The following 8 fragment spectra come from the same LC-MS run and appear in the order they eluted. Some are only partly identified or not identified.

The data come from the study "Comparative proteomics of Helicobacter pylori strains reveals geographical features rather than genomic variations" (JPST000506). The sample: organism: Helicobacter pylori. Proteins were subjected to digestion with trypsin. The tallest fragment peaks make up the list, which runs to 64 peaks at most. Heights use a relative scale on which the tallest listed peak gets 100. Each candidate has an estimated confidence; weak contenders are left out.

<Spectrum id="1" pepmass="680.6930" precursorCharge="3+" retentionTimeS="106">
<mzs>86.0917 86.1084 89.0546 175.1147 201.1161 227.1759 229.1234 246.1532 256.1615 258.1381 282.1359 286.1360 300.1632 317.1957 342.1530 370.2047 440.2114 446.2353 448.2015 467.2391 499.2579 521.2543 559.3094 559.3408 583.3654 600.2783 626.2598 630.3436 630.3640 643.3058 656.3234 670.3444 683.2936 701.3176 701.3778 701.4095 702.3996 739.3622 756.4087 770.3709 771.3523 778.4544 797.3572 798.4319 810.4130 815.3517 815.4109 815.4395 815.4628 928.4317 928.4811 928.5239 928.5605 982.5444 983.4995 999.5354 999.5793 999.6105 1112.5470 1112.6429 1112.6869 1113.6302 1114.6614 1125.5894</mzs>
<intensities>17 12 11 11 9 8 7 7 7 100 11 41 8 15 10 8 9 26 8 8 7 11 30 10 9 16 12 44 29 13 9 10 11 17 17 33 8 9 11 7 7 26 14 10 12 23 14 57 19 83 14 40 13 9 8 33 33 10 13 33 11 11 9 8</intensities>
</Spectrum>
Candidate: [Carbamidomethyl]-DIADQTNLLALNAAIEAAR
Match confidence: possible, 40%
Other contenders: D[Carbamidomethyl]IADQTNLLALNAAIEAAR, unlikely, 20%; DIAD[Carbamidomethyl]QTNLLALNAAIEAAR, unlikely, 10%
The site of the modification is ambiguous.
Interpreted peaks (top candidate):
* 175.11 = y1
* 227.18 = internal-LL
* 229.12 = y2-NH3
* 246.15 = y2
* 256.16 = internal-AAI
* 258.14 = a2
* 286.14 = b2
* 300.16 = y3-NH3
* 317.20 = y3
* 370.20 = internal-ALNA
* 446.24 = y4
* 559.31 = y5
* 600.28 = b5
* 630.36 = y6
* 683.29 = b6-H2O
* 701.32 = b6
* 701.41 = y7
* 797.36 = b7-H2O
* 798.43 = y8-NH3
* 815.35 = b7
* 815.44 = y8
* 928.43 = b8
* 928.52 = y9
* 982.54 = y10-NH3
* 999.58 = y10
* 1112.55 = b10
* 1112.64 = y11
* 1113.63 = y11 isotope

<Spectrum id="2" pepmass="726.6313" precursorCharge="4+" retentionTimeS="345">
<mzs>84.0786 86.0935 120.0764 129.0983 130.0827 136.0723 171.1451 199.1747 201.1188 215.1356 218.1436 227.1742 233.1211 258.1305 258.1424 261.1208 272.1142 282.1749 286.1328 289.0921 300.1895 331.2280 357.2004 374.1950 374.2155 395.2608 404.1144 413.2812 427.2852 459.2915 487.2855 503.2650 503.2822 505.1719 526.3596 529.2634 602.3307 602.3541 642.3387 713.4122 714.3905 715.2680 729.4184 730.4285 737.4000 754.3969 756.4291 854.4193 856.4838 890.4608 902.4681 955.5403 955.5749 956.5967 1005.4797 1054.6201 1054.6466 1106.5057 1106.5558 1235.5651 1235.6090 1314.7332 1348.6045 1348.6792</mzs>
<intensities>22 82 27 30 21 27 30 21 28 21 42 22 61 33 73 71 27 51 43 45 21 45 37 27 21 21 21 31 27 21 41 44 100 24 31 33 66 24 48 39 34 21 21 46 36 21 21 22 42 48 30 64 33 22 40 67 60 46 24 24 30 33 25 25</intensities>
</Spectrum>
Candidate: VITLIGQN[Deamidated]EVPYLILETDC[Carbamidomethyl]QVGDIAK at M+1
Match confidence: possible, 50%
Other contenders: VITLIGQNEVPYLILETDC[Carbamidomethyl]QVGDIAK at M+2, unlikely, 25%; VITLIGQ[Deamidated]NEVPYLILETDC[Carbamidomethyl]QVGDIAK at M+1, unlikely, 10%
The extra dalton could be deamidation or an isotope peak.
Interpreted peaks (top candidate):
* 84.08 = immonium K-NH3
* 86.09 = immonium L/I
* 130.08 = y1-NH3
* 201.12 = y2-NH3
* 218.14 = y2
* 331.23 = y3
* 357.20 = y7-NH3^2+
* 427.29 = b4
* 487.29 = internal-PYLI
* 503.28 = y5
* 505.17 = internal-TDC[Carbamidomethyl]Q
* 602.35 = y6
* 729.42 = internal-PYLILE
* 730.43 = y7
* 890.46 = y8
* 1005.48 = y9
* 1106.51 = y10
* 1235.57 = y11
* 1348.60 = y12

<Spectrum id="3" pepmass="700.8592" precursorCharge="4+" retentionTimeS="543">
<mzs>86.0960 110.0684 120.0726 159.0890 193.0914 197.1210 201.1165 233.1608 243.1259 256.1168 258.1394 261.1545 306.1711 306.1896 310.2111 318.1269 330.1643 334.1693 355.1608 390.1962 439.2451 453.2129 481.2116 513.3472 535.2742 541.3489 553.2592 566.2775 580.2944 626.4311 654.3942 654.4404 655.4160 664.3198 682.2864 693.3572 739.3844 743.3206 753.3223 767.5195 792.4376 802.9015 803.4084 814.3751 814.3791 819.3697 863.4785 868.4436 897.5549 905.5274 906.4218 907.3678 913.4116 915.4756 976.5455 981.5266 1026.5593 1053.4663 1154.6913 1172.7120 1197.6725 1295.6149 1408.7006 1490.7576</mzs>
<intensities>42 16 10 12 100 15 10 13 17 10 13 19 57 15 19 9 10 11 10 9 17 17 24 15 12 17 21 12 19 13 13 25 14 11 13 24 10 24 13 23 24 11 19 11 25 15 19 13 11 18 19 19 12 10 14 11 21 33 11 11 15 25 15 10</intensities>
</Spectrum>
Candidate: [Carbamidomethyl]-YISANHAVLVAPVLELFSHEYNEK
Match confidence: likely, 75%
Interpreted peaks:
* 86.10 = immonium L/I
* 110.07 = immonium H
* 193.09 = a1
* 258.14 = y2-H2O
* 306.19 = a2
* 310.21 = internal-PVL
* 334.17 = b2
* 390.20 = y3
* 553.26 = y4
* 664.32 = y5-H2O
* 682.29 = y5
* 743.32 = b6
* 802.90 = y13^2+
* 803.41 = y13^2+ isotope
* 814.38 = b7
* 819.37 = y6
* 906.42 = y7
* 1026.56 = b9
* 1053.47 = y8
* 1295.61 = y10
* 1408.70 = y11
* 1490.76 = y12-NH3

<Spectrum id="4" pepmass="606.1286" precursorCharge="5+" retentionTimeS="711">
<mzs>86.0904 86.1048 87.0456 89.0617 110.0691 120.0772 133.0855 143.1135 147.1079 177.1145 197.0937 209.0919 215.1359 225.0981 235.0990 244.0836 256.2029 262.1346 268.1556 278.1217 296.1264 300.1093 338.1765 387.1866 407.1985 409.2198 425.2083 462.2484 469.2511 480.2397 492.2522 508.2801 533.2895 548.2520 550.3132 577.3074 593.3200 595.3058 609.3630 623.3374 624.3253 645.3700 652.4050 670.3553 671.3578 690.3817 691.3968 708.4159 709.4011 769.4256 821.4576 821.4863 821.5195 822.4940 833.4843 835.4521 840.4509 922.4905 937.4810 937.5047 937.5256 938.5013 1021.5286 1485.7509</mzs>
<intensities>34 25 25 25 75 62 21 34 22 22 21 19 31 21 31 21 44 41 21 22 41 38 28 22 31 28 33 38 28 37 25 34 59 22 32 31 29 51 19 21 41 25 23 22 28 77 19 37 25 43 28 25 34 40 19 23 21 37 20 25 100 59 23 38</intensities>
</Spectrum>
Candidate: [Carbamidomethyl]-LLSHSLLVTLASHLPSDFTPAVHASLDK
Match confidence: unlikely, 35%
Interpreted peaks:
* 110.07 = immonium H
* 120.08 = immonium F
* 143.11 = a1
* 147.11 = y1
* 215.14 = internal-TL
* 225.10 = internal-SH
* 256.20 = a2
* 262.13 = y2
* 338.18 = internal-LSH
* 387.19 = internal-ASLD
* 409.22 = internal-LASH
* 425.21 = internal-LSHS
* 462.25 = y4
* 469.25 = y9^2+
* 508.28 = b4
* 533.29 = y5
* 577.31 = b5-H2O
* 593.32 = y11^2+
* 595.31 = b5
* 670.36 = y6
* 690.38 = b6-H2O
* 691.40 = b6-H2O isotope
* 708.42 = b6
* 769.43 = y7
* 821.49 = b7
* 840.45 = y8
* 922.49 = b26^3+
* 937.50 = y9
* 938.50 = y18-NH3^2+
* 1021.53 = y10-NH3

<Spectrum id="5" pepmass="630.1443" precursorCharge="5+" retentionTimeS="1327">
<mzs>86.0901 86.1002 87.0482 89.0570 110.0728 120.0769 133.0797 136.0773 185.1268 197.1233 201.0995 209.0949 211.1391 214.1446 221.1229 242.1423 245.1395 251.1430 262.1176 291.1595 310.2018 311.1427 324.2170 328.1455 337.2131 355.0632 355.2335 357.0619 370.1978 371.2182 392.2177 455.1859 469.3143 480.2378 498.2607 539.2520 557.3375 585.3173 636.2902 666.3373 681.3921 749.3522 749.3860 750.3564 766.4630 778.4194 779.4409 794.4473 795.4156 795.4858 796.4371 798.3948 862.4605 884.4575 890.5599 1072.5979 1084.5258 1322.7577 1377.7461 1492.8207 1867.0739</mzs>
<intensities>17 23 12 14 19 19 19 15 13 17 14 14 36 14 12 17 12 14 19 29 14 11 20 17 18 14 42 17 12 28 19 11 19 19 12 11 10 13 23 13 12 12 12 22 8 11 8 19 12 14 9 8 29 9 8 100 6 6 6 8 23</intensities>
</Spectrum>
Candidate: QILIQEALGSNNPIVYAHLPIILDETSGK
Match confidence: possible, 45%
Other contenders: QILIQQALGSNDPIVYAHLPIILDETSGK, possible, 40%
The fragments do not clearly separate these candidates.
Interpreted peaks (top candidate):
* 110.07 = immonium H
* 136.08 = immonium Y
* 242.14 = b2
* 291.16 = y3
* 337.21 = b3-H2O
* 355.23 = b3
* 392.22 = y4
* 636.29 = y6
* 681.39 = internal-PIILDE
* 749.35 = y7
* 778.42 = b7-H2O
* 779.44 = b7-NH3
* 796.44 = b7
* 862.46 = y8
* 1072.60 = y10
* 1322.76 = y12

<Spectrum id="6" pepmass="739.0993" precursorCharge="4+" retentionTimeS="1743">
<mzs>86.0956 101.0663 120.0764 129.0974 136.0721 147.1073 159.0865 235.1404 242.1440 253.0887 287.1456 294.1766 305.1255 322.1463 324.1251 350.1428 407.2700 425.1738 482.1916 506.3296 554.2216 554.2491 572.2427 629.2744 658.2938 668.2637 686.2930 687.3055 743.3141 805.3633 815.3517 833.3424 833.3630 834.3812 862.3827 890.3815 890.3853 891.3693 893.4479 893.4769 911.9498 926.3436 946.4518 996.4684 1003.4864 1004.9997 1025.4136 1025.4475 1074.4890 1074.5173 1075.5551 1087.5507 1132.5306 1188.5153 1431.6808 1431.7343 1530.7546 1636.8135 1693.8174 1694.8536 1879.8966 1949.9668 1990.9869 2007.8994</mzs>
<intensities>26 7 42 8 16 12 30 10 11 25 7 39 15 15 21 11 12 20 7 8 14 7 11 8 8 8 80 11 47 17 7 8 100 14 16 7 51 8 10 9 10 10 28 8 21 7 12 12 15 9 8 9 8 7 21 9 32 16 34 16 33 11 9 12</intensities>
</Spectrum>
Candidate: DHATFNFLQWYVSEQH[Carbamidomethyl]EEEVLFK
Match confidence: likely, 65%
Interpreted peaks:
* 86.10 = immonium L/I
* 136.07 = immonium Y
* 147.11 = y1
* 242.14 = internal-LQ
* 253.09 = b2
* 294.18 = y2
* 324.13 = b3
* 350.14 = internal-WY
* 407.27 = y3
* 425.17 = b4
* 506.33 = y4
* 554.25 = b5-H2O
* 572.24 = b5
* 658.29 = a6
* 668.26 = b6-H2O
* 686.29 = b6
* 687.31 = b6 isotope
* 805.36 = b13^2+
* 815.35 = b7-H2O
* 833.36 = b7
* 893.45 = y7
* 946.45 = b8
* 1074.49 = b9
* 1087.55 = y8
* 1431.68 = y11
* 1530.75 = y12
* 1693.82 = y13
* 1879.90 = y14
* 1990.99 = y15-NH3
* 2007.90 = y15

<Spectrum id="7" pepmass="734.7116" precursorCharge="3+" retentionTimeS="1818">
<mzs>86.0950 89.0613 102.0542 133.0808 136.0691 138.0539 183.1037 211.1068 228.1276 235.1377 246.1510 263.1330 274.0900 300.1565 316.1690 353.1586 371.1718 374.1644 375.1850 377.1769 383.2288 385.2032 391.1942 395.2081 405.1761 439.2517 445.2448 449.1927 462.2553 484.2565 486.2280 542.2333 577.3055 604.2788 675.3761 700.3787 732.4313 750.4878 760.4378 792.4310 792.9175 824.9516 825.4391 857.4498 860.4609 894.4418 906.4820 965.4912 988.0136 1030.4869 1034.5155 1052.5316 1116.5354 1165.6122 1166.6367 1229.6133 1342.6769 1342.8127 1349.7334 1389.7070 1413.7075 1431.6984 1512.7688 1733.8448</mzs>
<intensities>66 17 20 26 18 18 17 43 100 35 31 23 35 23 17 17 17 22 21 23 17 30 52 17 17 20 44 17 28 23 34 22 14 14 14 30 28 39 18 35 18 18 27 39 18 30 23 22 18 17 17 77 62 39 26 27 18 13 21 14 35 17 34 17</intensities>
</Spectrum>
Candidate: LNYVEAVALISAH[Carbamidomethyl]IM[Oxidation]EEAR
Match confidence: likely, 65%
Other contenders: LNYVEAVALISAHIM[Oxidation]E[Carbamidomethyl]EAR, unlikely, 5%
The site of the modification is ambiguous.
Interpreted peaks (top candidate):
* 86.10 = immonium L/I
* 102.05 = immonium E
* 211.11 = b2-NH3
* 228.13 = b2
* 246.15 = y2
* 300.16 = internal-VEA
* 353.16 = internal-SAH[Carbamidomethyl]
* 374.16 = b3-NH3
* 375.19 = y3
* 377.18 = internal-NYV
* 391.19 = b3
* 486.23 = y4-H2O
* 792.43 = y14^2+
* 860.46 = b8
* 894.44 = y7-CH4SO
* 906.48 = y16^2+
* 965.49 = y8-CH4SO
* 988.01 = y17^2+
* 1116.54 = y9
* 1229.61 = y10
* 1342.68 = y11
* 1349.73 = y12-CH4SO
* 1413.71 = y12
* 1512.77 = y13

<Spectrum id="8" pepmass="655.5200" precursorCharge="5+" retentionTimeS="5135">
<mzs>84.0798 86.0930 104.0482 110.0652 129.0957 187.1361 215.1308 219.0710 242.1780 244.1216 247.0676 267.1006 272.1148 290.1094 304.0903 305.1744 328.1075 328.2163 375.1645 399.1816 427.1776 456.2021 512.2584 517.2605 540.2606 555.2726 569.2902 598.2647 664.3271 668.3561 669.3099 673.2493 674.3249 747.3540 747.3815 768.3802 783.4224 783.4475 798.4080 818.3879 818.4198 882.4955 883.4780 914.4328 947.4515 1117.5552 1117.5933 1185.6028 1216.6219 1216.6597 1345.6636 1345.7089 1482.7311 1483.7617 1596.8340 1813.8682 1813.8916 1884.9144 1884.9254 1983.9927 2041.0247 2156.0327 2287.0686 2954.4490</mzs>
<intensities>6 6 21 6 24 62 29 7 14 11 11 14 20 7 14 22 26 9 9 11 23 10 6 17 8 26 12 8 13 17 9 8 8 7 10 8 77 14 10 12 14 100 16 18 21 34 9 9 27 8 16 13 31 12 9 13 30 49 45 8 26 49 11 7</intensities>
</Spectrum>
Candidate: no confident match